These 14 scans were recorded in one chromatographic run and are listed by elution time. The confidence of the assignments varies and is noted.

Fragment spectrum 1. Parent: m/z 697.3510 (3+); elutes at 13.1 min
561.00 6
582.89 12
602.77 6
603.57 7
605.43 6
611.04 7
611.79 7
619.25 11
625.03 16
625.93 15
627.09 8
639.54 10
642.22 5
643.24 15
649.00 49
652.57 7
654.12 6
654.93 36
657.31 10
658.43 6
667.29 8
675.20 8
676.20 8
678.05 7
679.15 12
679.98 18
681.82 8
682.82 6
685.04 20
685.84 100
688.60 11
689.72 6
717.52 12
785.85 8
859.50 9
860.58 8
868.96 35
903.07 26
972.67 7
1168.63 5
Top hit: ERPHHHAGNQTTALQH(cam)AK
Estimated confidence: 15%
Lower-ranked matches: ERPHHH(cam)AGNQTTALQHAK 10%
Assigned peaks under the best match:
561.00 6 none
582.89 12 b10^2+
602.77 6 none
603.57 7 none
605.43 6 none
611.04 7 none
611.79 7 none
619.25 11 none
625.03 16 none
625.93 15 none
627.09 8 none
639.54 10 none
642.22 5 none
643.24 15 none
649.00 49 y12^2+
652.57 7 none
654.12 6 none
654.93 36 none
657.31 10 b5
658.43 6 b5 M+1
667.29 8 none
675.20 8 none
676.20 8 none
678.05 7 none
679.15 12 none
679.98 18 none
681.82 8 none
682.82 6 none
685.04 20 none
685.84 100 none
688.60 11 none
689.72 6 none
717.52 12 y13^2+
785.85 8 y14^2+
859.50 9 none
860.58 8 none
868.96 35 none
903.07 26 y16^2+
972.67 7 none
1168.63 5 y10

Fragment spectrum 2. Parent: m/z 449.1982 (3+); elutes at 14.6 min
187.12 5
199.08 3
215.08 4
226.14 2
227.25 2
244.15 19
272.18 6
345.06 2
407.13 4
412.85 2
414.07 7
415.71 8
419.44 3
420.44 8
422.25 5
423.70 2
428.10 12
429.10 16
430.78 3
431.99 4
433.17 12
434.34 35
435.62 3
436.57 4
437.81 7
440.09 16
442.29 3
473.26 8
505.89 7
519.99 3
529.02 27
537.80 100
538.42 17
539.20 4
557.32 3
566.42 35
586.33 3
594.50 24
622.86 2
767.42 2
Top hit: (cam)-TLEDQM(ox)NEHR
Estimated confidence: 45%
Lower-ranked matches: TLE(cam)DQM(ox)NEHR 5%
Assigned peaks under the best match:
187.12 5 none
199.08 3 none
215.08 4 none
226.14 2 none
227.25 2 none
244.15 19 a2
272.18 6 b2
345.06 2 none
407.13 4 none
412.85 2 none
414.07 7 none
415.71 8 y6^2+
419.44 3 none
420.44 8 none
422.25 5 none
423.70 2 none
428.10 12 none
429.10 16 none
430.78 3 none
431.99 4 none
433.17 12 none
434.34 35 none
435.62 3 none
436.57 4 none
437.81 7 none
440.09 16 none
442.29 3 none
473.26 8 y7^2+
505.89 7 none
519.99 3 none
529.02 27 y8-H2O^2+ or y8-NH3^2+
537.80 100 y8^2+
538.42 17 none
539.20 4 none
557.32 3 none
566.42 35 none
586.33 3 none
594.50 24 y9^2+
622.86 2 none
767.42 2 none

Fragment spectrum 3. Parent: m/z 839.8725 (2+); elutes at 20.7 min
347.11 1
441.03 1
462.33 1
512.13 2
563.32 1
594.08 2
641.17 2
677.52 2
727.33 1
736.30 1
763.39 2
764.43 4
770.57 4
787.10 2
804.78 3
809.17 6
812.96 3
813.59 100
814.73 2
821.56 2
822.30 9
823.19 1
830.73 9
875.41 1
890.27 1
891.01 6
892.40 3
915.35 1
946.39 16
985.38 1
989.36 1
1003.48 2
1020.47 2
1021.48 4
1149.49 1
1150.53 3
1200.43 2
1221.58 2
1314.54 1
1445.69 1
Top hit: QAEEAEEQSNTN(deam)LSK
Estimated confidence: 98%
Calculated monoisotopic mass: 1677.7330 Da
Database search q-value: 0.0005
Taxon: Mus musculus
Order not fixed by the main ion series: Q1-E4, S9-N10, T11-K15
Assigned peaks:
347.11 1 none
441.03 1 none
462.33 1 none
512.13 2 none
563.32 1 y5
594.08 2 none
641.17 2 none
677.52 2 none
727.33 1 none
736.30 1 none
763.39 2 none
764.43 4 y7
770.57 4 none
787.10 2 none
804.78 3 none
809.17 6 none
812.96 3 none
813.59 100 none
814.73 2 none
821.56 2 none
822.30 9 none
823.19 1 none
830.73 9 p-H2O^2+
875.41 1 none
890.27 1 none
891.01 6 none
892.40 3 y8
915.35 1 b8
946.39 16 none
985.38 1 none
989.36 1 none
1003.48 2 none
1020.47 2 none
1021.48 4 y9
1149.49 1 none
1150.53 3 y10
1200.43 2 none
1221.58 2 y11
1314.54 1 b12-H2O
1445.69 1 none

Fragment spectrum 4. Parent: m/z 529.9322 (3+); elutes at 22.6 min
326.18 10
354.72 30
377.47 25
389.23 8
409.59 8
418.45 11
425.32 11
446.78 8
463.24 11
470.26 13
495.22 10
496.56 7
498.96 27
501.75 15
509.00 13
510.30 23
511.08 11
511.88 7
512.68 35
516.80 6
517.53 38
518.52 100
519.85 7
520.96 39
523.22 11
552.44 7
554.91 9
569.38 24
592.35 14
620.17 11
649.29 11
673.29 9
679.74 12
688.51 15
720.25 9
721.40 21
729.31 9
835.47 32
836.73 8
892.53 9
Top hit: (cam)-KVLGNPSNEEMNAK
Estimated confidence: 20%
Lower-ranked matches: K(cam)VLGNPSNEEMNAK 15%
Assigned peaks under the best match:
326.18 10 none
354.72 30 none
377.47 25 b7^2+
389.23 8 none
409.59 8 none
418.45 11 y7^2+
425.32 11 b8-H2O^2+
446.78 8 none
463.24 11 y4
470.26 13 none
495.22 10 none
496.56 7 none
498.96 27 b9^2+
501.75 15 none
509.00 13 none
510.30 23 y9^2+
511.08 11 none
511.88 7 none
512.68 35 none
516.80 6 none
517.53 38 none
518.52 100 none
519.85 7 none
520.96 39 none
523.22 11 none
552.44 7 b5-NH3
554.91 9 none
569.38 24 b5
592.35 14 y5
620.17 11 none
649.29 11 none
673.29 9 none
679.74 12 none
688.51 15 none
720.25 9 none
721.40 21 y6
729.31 9 none
835.47 32 y7
836.73 8 none
892.53 9 none

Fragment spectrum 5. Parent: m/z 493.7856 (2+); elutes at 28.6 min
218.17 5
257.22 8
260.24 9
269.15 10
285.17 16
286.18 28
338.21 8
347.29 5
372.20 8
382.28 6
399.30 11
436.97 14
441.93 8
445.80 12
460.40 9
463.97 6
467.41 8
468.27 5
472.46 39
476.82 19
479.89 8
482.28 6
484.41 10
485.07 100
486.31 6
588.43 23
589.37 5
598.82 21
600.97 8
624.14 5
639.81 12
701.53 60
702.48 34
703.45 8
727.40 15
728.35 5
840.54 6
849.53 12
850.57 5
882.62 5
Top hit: NK(carb)IQLEAK
Estimated confidence: 70%
Lower-ranked matches: (carb)-NKIQLEAK 20%
Assigned peaks under the best match:
218.17 5 y2
257.22 8 none
260.24 9 none
269.15 10 b2-NH3
285.17 16 none
286.18 28 b2
338.21 8 none
347.29 5 y3
372.20 8 none
382.28 6 b3-NH3
399.30 11 b3
436.97 14 y7^2+
441.93 8 none
445.80 12 none
460.40 9 y4
463.97 6 none
467.41 8 none
468.27 5 none
472.46 39 none
476.82 19 none
479.89 8 none
482.28 6 none
484.41 10 none
485.07 100 p-H2O^2+
486.31 6 none
588.43 23 y5
589.37 5 y5 M+1
598.82 21 none
600.97 8 none
624.14 5 none
639.81 12 none
701.53 60 y6
702.48 34 y6 M+1
703.45 8 none
727.40 15 none
728.35 5 none
840.54 6 b7
849.53 12 none
850.57 5 none
882.62 5 none

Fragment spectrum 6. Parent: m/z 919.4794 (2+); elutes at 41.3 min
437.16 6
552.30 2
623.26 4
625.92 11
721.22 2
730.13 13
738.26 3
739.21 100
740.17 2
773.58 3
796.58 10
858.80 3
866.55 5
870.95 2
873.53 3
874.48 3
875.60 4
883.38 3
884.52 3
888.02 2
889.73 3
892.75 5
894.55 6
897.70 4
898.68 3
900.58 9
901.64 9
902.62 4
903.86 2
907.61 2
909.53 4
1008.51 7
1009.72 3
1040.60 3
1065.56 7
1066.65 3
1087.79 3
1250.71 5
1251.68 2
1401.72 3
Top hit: VFDPEGKGSLK(cam)ADYVR
Estimated confidence: 60%
Lower-ranked matches: VFDPEGK(cam)GSLKADYVR 5%
Assigned peaks under the best match:
437.16 6 y3
552.30 2 y4
623.26 4 y5
625.92 11 y11^2+
721.22 2 none
730.13 13 y13-H2O^2+
738.26 3 none
739.21 100 y13^2+
740.17 2 none
773.58 3 none
796.58 10 y14^2+
858.80 3 none
866.55 5 none
870.95 2 none
873.53 3 none
874.48 3 none
875.60 4 none
883.38 3 none
884.52 3 none
888.02 2 none
889.73 3 none
892.75 5 none
894.55 6 none
897.70 4 none
898.68 3 none
900.58 9 none
901.64 9 none
902.62 4 none
903.86 2 none
907.61 2 none
909.53 4 none
1008.51 7 y8
1009.72 3 none
1040.60 3 none
1065.56 7 y9
1066.65 3 y9 M+1
1087.79 3 none
1250.71 5 y11
1251.68 2 y11 M+1
1401.72 3 b13

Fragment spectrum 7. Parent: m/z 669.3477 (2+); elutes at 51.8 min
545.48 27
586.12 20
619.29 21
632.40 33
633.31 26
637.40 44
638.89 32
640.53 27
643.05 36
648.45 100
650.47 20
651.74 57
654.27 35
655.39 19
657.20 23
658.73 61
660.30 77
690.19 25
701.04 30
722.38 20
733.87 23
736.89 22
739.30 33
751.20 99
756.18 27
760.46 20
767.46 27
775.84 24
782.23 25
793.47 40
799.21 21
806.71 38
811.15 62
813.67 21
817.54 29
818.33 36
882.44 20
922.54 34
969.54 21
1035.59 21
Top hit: (carb)-KMIEGVAYEVR
Estimated confidence: 35%
Lower-ranked matches: K(carb)MIEGVAYEVR 35%
Assigned peaks under the best match:
545.48 27 b4
586.12 20 none
619.29 21 none
632.40 33 none
633.31 26 none
637.40 44 y5
638.89 32 none
640.53 27 none
643.05 36 none
648.45 100 none
650.47 20 none
651.74 57 none
654.27 35 none
655.39 19 none
657.20 23 none
658.73 61 none
660.30 77 p-H2O^2+
690.19 25 none
701.04 30 none
722.38 20 none
733.87 23 none
736.89 22 none
739.30 33 none
751.20 99 none
756.18 27 none
760.46 20 none
767.46 27 none
775.84 24 none
782.23 25 none
793.47 40 y7
799.21 21 none
806.71 38 none
811.15 62 none
813.67 21 none
817.54 29 none
818.33 36 none
882.44 20 none
922.54 34 y8
969.54 21 none
1035.59 21 y9

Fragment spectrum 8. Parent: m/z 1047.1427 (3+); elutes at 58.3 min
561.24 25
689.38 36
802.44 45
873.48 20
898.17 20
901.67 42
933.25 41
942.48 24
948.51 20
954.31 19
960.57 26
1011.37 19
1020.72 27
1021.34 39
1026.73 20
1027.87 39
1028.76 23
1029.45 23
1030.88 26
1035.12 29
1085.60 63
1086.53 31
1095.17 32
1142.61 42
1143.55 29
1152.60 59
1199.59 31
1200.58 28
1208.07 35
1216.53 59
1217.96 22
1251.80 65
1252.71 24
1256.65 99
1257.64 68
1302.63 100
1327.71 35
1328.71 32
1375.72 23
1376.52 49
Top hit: MEQFTAQN(deam)EEEKTGGMAGGGPDALQTDGLR
Estimated confidence: 70%
Assigned peaks:
561.24 25 y5
689.38 36 y6
802.44 45 y7
873.48 20 y8
898.17 20 b16-H2O^2+
901.67 42 y19^2+
933.25 41 none
942.48 24 b17^2+
948.51 20 none
954.31 19 none
960.57 26 y28^3+
1011.37 19 none
1020.72 27 none
1021.34 39 none
1026.73 20 none
1027.87 39 b20^2+
1028.76 23 none
1029.45 23 none
1030.88 26 y21^2+
1035.12 29 none
1085.60 63 y10
1086.53 31 y10 M+1
1095.17 32 y22^2+
1142.61 42 y11
1143.55 29 y11 M+1
1152.60 59 y23^2+
1199.59 31 y12
1200.58 28 y12 M+1
1208.07 35 none
1216.53 59 y24^2+
1217.96 22 none
1251.80 65 none
1252.71 24 none
1256.65 99 y13
1257.64 68 y13 M+1
1302.63 100 y26^2+
1327.71 35 y14
1328.71 32 y14 M+1
1375.72 23 none
1376.52 49 y27^2+

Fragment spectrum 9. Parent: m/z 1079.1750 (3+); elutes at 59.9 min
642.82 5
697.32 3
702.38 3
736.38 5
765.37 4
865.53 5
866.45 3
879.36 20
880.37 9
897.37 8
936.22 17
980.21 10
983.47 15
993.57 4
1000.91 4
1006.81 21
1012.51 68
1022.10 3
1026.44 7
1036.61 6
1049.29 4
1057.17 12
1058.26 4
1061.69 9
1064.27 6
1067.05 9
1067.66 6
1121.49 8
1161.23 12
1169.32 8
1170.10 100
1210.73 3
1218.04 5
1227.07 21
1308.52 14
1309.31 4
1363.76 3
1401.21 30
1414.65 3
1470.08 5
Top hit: unassigned

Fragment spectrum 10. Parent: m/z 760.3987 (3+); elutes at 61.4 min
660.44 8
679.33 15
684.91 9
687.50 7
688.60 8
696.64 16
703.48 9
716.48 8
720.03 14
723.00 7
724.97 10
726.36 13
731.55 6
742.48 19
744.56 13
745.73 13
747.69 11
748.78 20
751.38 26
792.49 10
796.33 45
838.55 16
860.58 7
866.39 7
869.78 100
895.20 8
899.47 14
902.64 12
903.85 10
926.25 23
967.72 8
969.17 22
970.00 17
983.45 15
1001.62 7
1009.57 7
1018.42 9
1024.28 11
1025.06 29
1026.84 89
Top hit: LLSNLFANYAGADAPADK(cm)GKGK
Estimated confidence: 15%
Lower-ranked matches: LLSNLFANYAGADAPADKGK(cm)GK 15%
Assigned peaks under the best match:
660.44 8 none
679.33 15 none
684.91 9 none
687.50 7 none
688.60 8 none
696.64 16 none
703.48 9 none
716.48 8 none
720.03 14 none
723.00 7 y21^3+
724.97 10 none
726.36 13 none
731.55 6 none
742.48 19 none
744.56 13 none
745.73 13 none
747.69 11 none
748.78 20 none
751.38 26 none
792.49 10 none
796.33 45 y16^2+
838.55 16 none
860.58 7 none
866.39 7 none
869.78 100 y17^2+
895.20 8 none
899.47 14 none
902.64 12 none
903.85 10 none
926.25 23 none
967.72 8 none
969.17 22 none
970.00 17 none
983.45 15 y19^2+
1001.62 7 none
1009.57 7 none
1018.42 9 none
1024.28 11 none
1025.06 29 none
1026.84 89 y20^2+

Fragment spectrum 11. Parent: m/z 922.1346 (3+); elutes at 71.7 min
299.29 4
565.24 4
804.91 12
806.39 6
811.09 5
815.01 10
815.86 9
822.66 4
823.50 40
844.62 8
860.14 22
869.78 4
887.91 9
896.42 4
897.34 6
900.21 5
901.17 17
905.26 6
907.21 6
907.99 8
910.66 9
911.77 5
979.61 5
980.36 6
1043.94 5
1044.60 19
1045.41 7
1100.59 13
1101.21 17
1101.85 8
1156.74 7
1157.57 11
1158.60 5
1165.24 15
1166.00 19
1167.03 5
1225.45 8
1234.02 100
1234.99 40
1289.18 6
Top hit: (cam)-IQHELEEAEERADIAESQVNKLR
Estimated confidence: 15%
Lower-ranked matches: (cam)-LQHELEEAEERADIAESQVNKLR 15%
Assigned peaks under the best match:
299.29 4 b2
565.24 4 b4
804.91 12 none
806.39 6 none
811.09 5 none
815.01 10 y14^2+
815.86 9 none
822.66 4 none
823.50 40 none
844.62 8 y7
860.14 22 none
869.78 4 none
887.91 9 b15-NH3^2+ or b15-H2O^2+
896.42 4 b15^2+
897.34 6 none
900.21 5 none
901.17 17 none
905.26 6 none
907.21 6 none
907.99 8 none
910.66 9 none
911.77 5 none
979.61 5 none
980.36 6 none
1043.94 5 y18^2+
1044.60 19 y9
1045.41 7 y9 M+1
1100.59 13 y19^2+
1101.21 17 none
1101.85 8 none
1156.74 7 none
1157.57 11 y10
1158.60 5 y10 M+1
1165.24 15 y20^2+
1166.00 19 b20-H2O^2+
1167.03 5 none
1225.45 8 none
1234.02 100 y21^2+
1234.99 40 none
1289.18 6 none

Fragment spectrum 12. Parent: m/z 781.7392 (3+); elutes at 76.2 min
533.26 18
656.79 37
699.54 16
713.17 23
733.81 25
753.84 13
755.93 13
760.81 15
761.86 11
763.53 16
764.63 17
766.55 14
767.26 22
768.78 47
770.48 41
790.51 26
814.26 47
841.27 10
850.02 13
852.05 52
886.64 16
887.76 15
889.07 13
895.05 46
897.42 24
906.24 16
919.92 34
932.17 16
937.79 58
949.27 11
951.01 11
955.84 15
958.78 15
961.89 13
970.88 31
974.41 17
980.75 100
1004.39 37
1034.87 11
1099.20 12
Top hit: unassigned

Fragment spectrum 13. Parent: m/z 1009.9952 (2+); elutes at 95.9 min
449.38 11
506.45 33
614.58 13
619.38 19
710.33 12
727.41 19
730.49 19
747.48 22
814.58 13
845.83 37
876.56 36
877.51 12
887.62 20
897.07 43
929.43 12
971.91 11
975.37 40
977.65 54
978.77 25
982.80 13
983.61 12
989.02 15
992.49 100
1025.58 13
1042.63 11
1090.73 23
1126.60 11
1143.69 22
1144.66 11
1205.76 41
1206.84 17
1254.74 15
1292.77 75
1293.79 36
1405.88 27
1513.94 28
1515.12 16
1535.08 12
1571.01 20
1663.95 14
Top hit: no peptide assigned

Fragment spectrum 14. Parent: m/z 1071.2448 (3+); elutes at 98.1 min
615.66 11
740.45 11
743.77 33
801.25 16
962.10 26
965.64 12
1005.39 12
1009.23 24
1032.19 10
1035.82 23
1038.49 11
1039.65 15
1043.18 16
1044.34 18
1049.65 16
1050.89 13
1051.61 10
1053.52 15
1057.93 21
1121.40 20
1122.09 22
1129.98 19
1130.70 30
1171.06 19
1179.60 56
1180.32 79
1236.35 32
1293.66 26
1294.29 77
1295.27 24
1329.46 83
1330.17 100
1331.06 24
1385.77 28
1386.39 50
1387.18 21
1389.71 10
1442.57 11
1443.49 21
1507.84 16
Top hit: VVELLADIVQNSSLEDSQIEKERDVILR at M+1
Estimated confidence: 80%
Lower-ranked matches: VVELLADIVQN(deam)SSLEDSQIEKERDVILR 5%
Taxon: Mus musculus
Assigned peaks under the best match:
615.66 11 none
740.45 11 b7
743.77 33 y12^2+
801.25 16 y13^2+
962.10 26 y25^3+ or b18-H2O^2+
965.64 12 y16^2+
1005.39 12 none
1009.23 24 y17^2+
1032.19 10 none
1035.82 23 none
1038.49 11 none
1039.65 15 none
1043.18 16 none
1044.34 18 none
1049.65 16 none
1050.89 13 none
1051.61 10 none
1053.52 15 none
1057.93 21 none
1121.40 20 none
1122.09 22 none
1129.98 19 y19^2+
1130.70 30 none
1171.06 19 none
1179.60 56 y20^2+
1180.32 79 none
1236.35 32 y21^2+
1293.66 26 y22^2+
1294.29 77 none
1295.27 24 none
1329.46 83 y23^2+
1330.17 100 none
1331.06 24 none
1385.77 28 y24^2+
1386.39 50 none
1387.18 21 none
1389.71 10 none
1442.57 11 y25^2+
1443.49 21 none
1507.84 16 none

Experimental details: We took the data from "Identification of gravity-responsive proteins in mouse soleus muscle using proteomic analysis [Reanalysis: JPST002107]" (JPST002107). In terms of species, the sample is from Mus musculus. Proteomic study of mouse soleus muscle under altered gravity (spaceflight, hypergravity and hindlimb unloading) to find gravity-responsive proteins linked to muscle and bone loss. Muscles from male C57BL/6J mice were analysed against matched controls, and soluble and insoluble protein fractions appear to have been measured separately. The proteins had been digested by trypsin. Instrument: LTQ Orbitrap Elite; fragmentation: CID. Fragment tolerance: 0.5 m/z.